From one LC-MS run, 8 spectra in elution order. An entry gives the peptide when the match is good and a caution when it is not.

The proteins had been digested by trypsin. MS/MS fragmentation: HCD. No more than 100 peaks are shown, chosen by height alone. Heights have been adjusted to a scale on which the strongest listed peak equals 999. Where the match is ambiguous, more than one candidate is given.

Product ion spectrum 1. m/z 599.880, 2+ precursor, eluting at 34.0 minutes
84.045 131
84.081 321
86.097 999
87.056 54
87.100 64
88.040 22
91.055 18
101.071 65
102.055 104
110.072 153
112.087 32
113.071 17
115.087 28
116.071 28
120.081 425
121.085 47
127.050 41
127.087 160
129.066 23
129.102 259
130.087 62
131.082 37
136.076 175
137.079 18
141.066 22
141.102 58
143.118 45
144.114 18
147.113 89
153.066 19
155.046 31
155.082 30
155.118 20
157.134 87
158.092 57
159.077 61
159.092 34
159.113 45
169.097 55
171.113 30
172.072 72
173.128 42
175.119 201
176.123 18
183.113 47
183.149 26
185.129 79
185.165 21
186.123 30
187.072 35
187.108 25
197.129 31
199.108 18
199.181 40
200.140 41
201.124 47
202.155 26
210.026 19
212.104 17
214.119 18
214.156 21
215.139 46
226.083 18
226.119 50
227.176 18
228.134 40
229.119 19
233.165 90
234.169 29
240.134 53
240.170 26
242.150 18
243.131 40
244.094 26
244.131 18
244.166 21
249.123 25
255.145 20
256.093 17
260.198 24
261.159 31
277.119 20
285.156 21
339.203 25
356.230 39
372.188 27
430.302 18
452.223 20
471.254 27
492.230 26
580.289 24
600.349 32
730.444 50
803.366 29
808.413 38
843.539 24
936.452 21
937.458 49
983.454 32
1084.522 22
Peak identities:
147.11,y1
260.20,y2
430.30,y4
730.44,y8
843.54,y9
185.13,b2
356.23,b3
129.10,y1-H2O
130.09,y1-NH3
339.20,b3-NH3
157.13,a2
214.12,internal GGV
228.13,internal GVA
285.16,internal GGVA
84.08,immonium K-NH3
86.10,immonium L/I
87.10,immonium L/I iso1
Likeliest peptide: IAK(+43.01)LSGGVAVIK
How sure: about even, 40%
Close rivals: (+43.01)-LAKLSGGVAVLK (less likely, 5%)
Neutral mass: 1197.745 Da

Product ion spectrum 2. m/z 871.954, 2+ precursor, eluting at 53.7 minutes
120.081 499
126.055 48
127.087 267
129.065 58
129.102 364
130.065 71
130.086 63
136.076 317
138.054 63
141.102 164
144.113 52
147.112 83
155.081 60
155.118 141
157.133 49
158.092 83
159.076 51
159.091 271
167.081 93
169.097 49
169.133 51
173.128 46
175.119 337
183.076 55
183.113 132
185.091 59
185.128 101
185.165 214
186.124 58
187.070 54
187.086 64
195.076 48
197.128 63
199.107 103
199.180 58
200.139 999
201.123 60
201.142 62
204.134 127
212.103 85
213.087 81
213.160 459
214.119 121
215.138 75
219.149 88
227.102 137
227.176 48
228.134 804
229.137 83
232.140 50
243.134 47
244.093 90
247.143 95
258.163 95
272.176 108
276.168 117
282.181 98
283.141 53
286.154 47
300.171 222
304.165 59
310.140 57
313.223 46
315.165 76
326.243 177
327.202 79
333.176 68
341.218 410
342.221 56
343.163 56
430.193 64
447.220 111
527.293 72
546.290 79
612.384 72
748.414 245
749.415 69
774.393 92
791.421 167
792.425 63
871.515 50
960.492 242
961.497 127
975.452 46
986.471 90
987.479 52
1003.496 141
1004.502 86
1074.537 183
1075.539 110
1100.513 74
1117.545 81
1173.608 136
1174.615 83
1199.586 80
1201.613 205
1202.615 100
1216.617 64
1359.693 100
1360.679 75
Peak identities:
175.12,y1
276.17,y2
791.42,y6
1003.50,y8
1117.55,y9
1216.62,y10
228.13,b2
341.22,b3
527.29,b4
158.09,y1-NH3
774.39,y6-NH3
986.47,y8-NH3
1100.51,y9-NH3
1199.59,y10-NH3
200.14,a2
313.22,a3
159.09,immonium W
201.14,a2 iso1
229.14,b2 iso1
342.22,b3 iso1
792.43,y6 iso1
987.48,y8-NH3 iso1
1004.50,y8 iso1
Likeliest peptide: NILWVNPDC(+57.02)GLK(+57.02)TR
How sure: more likely than not, 70%
Neutral mass: 1741.893 Da

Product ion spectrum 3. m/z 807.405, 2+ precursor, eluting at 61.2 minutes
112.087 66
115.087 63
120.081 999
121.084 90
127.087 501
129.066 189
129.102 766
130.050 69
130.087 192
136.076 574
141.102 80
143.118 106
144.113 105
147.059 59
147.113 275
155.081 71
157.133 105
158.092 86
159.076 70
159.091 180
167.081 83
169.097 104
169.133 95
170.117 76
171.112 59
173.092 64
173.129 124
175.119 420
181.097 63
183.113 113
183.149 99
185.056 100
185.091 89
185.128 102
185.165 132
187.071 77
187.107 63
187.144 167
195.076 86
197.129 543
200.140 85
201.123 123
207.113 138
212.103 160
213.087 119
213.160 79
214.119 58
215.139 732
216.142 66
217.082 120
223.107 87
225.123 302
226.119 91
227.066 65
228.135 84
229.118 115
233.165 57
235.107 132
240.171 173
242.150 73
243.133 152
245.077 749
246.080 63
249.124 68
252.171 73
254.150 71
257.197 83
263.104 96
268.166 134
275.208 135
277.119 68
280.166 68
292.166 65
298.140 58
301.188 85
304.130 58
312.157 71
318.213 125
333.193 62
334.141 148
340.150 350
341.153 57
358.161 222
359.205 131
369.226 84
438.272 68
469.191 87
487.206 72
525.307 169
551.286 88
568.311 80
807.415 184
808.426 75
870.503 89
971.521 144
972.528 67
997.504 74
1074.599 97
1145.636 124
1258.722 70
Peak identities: no assignments
Likeliest peptide: not identified
Neutral mass: 1612.795 Da

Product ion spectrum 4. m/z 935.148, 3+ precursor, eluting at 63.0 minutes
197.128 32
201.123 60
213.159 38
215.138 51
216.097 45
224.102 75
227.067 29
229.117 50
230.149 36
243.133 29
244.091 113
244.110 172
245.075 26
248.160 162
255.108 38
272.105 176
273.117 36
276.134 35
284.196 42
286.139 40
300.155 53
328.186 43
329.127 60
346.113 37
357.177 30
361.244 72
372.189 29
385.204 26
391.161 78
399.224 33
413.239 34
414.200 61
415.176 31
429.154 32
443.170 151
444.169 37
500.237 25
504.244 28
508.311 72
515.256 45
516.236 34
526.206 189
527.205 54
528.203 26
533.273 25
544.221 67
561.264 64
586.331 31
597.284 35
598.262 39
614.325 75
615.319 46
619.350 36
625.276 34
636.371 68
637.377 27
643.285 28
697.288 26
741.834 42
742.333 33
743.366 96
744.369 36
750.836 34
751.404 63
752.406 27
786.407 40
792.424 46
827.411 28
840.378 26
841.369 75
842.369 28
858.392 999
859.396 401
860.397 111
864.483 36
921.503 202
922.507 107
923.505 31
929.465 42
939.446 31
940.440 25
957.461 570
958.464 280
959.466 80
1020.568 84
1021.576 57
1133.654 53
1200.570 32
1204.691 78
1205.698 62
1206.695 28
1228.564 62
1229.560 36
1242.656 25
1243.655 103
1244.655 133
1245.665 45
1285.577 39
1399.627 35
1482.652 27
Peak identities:
248.16,y2
361.24,y3
508.31,y4
636.37,y5
751.40,y6
864.48,y7
921.50,y8
1020.57,y9
1133.65,y10
1204.69,y11
515.26,b4
614.33,b5
743.37,b6
372.19,b6 2+
858.39,b7
957.46,b8
1228.56,b10
1285.58,b11
1399.63,b12
750.84,b13 2+
230.15,y2-H2O
619.35,y5-NH3
840.38,b7-H2O
841.37,b7-NH3
939.45,b8-H2O
1482.65,b13-H2O
741.83,b13-H2O 2+
586.33,a5
1200.57,a10
929.47,precursor-NH3 3+
197.13,internal VP
201.12,internal TV
213.16,internal LV
215.14,internal IT
216.10,internal NT
227.07,internal ED-H2O
229.12,internal VE
244.09,internal DQ
244.11,internal PC(+71.04)-CO
245.08,internal ED
255.11,internal GNT-H2O
272.11,internal PC(+71.04)
273.12,internal GNT
276.13,internal QF
284.20,internal VAL
286.14,internal GLD
329.13,internal PC(+71.04)G
357.18,internal LDQ
391.16,internal DQF
414.20,internal GLDQ
443.17,internal PC(+71.04)GN
504.24,internal LDQF
544.22,internal PC(+71.04)GNT
643.29,internal PC(+71.04)GNTV
444.17,internal PC(+71.04)GN iso1
637.38,y5 iso1
742.33,b13-H2O 2+ iso1
744.37,b6 iso1
752.41,y6 iso1
842.37,b7-NH3 iso1
859.40,b7 iso1
860.40,b7 iso2
922.51,y8 iso1
923.51,y8 iso2
958.46,b8 iso1
959.47,b8 iso2
1021.58,y9 iso1
1205.70,y11 iso1
1206.70,y11 iso2
1229.56,b10 iso1
Likeliest peptide: RQETVEDVPC(+71.04)GNTVALVGLDQFITK
How sure: more likely than not, 75%
Neutral mass: 2802.422 Da

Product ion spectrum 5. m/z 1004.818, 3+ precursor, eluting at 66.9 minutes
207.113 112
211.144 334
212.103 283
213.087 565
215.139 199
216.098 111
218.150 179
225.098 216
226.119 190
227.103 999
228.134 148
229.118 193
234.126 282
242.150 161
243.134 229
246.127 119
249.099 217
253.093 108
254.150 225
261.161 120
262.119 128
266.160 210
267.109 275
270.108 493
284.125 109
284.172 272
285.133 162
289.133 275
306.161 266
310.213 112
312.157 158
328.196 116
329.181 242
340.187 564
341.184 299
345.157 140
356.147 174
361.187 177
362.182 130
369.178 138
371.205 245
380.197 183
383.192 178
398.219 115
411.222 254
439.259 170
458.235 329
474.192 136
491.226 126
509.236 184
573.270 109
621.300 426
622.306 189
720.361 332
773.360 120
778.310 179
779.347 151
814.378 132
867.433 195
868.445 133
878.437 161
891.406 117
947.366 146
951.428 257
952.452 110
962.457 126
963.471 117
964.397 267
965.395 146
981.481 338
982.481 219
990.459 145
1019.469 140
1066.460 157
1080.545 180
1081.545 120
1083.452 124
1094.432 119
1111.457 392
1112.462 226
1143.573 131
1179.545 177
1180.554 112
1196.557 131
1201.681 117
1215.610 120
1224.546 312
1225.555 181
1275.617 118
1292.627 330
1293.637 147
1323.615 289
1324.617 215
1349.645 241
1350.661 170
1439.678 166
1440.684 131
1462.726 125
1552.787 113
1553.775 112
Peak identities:
284.17,y2
371.21,y3
458.24,y4
621.30,y5
720.36,y6
867.43,y7
981.48,y8
1080.55,y9
1292.63,y11
1349.65,y12
1462.73,y13
964.40,b7
1111.46,b8
1224.55,b9
1323.62,b10
266.16,y2-H2O
1275.62,y11-NH3
947.37,b7-NH3
474.19,b7-NH3 2+
1094.43,b8-NH3
306.16,a2
1196.56,a9
270.11,internal GPD
310.21,internal IVP
312.16,internal PDV
340.19,internal PEL
361.19,internal VNF
369.18,internal GPDV
383.19,internal LGPD
398.22,internal HFI
573.27,internal PDVNF
622.31,y5 iso1
965.40,b7 iso1
982.48,y8 iso1
1081.55,y9 iso1
1112.46,b8 iso1
1225.56,b9 iso1
1293.64,y11 iso1
1324.62,b10 iso1
Likeliest peptide: WFDTNYHFIVPELGPDVNFVYSSHK via the M+1 peak
How sure: almost certain, 99%
Theoretical neutral mass: 3010.4290 Da
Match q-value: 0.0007
Neutral mass: 3011.432 Da (M+1 peak)

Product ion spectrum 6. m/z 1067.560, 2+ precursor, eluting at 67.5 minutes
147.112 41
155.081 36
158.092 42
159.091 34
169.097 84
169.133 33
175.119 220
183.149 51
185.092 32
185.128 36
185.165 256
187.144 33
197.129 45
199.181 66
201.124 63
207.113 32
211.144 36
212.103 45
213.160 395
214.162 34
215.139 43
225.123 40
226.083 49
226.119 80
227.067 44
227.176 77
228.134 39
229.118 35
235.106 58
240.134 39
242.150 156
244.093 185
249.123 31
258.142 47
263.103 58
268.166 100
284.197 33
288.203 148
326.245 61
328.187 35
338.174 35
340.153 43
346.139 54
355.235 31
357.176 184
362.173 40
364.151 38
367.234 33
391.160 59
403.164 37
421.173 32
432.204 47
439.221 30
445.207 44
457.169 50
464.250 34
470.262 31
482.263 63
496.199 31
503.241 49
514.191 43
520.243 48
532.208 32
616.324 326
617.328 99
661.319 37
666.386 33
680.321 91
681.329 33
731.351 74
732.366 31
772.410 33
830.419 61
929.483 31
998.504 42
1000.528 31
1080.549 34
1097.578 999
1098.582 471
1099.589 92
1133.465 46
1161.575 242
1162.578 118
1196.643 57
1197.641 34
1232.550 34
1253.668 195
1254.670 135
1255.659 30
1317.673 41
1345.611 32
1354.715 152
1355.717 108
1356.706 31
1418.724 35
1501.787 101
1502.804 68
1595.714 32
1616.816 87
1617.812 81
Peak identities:
175.12,y1
496.20,y3
680.32,y5
1161.58,y10
1317.67,y12
1418.72,y13
213.16,b2
326.25,b3
158.09,y1-NH3
432.20,y3-CH4SO
503.24,y4-CH4SO
616.32,y5-CH4SO
731.35,y6-CH4SO
830.42,y7-CH4SO
1000.53,y9-CH4SO
1097.58,y10-CH4SO
1196.64,y11-CH4SO
1253.67,y12-CH4SO
1354.72,y13-CH4SO
1501.79,y14-CH4SO
1616.82,y15-CH4SO
185.17,a2
268.17,internal VPA
328.19,internal VDL
346.14,internal DFT-H2O
355.24,internal LLQ
357.18,internal LQD
364.15,internal DFT
367.23,internal VPAV
391.16,internal QDF
421.17,internal DFTG
470.26,internal LLQD
482.26,internal PAVVD
214.16,b2 iso1
617.33,y5-CH4SO iso1
681.33,y5 iso1
1098.58,y10-CH4SO iso1
1099.59,y10-CH4SO iso2
1162.58,y10 iso1
1197.64,y11-CH4SO iso1
1254.67,y12-CH4SO iso1
1355.72,y13-CH4SO iso1
1617.81,y15-CH4SO iso1
Likeliest peptide: VLLQDFTGVPAVVDLAC(+71.04)M(+15.99)R
How sure: more likely than not, 70%
Neutral mass: 2133.105 Da

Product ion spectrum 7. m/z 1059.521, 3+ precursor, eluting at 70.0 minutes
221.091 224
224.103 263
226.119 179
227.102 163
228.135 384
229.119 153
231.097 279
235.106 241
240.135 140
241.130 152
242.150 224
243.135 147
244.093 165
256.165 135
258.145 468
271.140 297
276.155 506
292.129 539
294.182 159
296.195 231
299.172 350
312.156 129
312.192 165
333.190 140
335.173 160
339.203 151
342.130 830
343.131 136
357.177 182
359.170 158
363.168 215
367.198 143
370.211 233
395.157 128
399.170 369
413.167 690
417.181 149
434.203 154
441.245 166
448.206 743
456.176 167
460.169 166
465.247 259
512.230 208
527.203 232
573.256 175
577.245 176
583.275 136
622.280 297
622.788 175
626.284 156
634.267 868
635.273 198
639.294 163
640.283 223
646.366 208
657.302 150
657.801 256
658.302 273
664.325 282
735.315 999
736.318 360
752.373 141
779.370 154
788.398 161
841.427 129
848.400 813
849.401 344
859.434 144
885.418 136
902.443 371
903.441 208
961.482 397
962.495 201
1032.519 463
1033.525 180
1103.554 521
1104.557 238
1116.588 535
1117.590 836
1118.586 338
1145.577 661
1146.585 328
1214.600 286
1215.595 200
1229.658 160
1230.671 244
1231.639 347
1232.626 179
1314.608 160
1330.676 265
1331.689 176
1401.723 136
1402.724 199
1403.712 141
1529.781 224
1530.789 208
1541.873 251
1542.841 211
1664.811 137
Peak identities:
276.16,y2
448.21,y4
577.25,y5
634.27,y6
735.32,y7
848.40,y8
961.48,y9
1032.52,y10
1103.55,y11
1330.68,y13
1401.72,y14
1529.78,y16
243.14,b2
788.40,b6
902.44,b7
622.28,b10 2+
1314.61,b11
657.80,b11 2+
258.15,y2-H2O
1214.60,y12-NH3
657.30,b5-H2O
885.42,b7-NH3
242.15,internal AVA
244.09,internal GEG
256.17,internal AAI
271.14,internal QAA
292.13,internal AYG
299.17,internal AVQ
342.13,internal PDE
363.17,internal AYGA
370.21,internal AAVQ
413.17,internal PDEA
456.18,internal NPDE
583.28,internal PDEAVA
343.13,internal PDE iso1
622.79,b10 2+ iso1
635.27,y6 iso1
658.30,b11 2+ iso1
736.32,y7 iso1
849.40,y8 iso1
903.44,b7 iso1
1033.53,y10 iso1
1104.56,y11 iso1
1215.60,y12-NH3 iso1
1331.69,y13 iso1
1402.72,y14 iso1
1530.79,y16 iso1
Likeliest peptide: ELC(+57.02)K(+57.02)SINPDEAVAYGAAVQAAILTGEGDEK
How sure: more likely than not, 65%
Close rivals: (+57.02)-ELC(+57.02)KSINPDEAVAYGAAVQAAILTGEGDEK (less likely, 5%)
Neutral mass: 3175.541 Da

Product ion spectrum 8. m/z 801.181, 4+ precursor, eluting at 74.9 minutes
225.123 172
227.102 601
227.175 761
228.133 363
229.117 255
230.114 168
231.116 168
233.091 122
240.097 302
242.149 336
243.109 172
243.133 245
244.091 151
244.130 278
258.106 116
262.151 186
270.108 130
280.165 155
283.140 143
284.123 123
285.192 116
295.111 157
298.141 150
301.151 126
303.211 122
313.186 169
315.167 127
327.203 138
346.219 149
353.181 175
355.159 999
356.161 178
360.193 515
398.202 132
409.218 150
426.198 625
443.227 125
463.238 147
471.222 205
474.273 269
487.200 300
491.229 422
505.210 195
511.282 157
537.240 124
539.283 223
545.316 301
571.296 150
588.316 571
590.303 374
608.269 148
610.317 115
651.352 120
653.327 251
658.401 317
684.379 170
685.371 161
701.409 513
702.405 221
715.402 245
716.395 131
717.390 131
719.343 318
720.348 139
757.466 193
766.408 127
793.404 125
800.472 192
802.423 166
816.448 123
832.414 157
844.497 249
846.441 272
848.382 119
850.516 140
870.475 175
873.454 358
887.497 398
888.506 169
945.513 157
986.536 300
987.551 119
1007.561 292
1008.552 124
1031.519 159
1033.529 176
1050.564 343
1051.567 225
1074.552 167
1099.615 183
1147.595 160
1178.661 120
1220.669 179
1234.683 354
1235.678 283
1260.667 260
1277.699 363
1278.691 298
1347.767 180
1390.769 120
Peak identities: no assignments
Likeliest peptide: unknown
Neutral mass: 3200.695 Da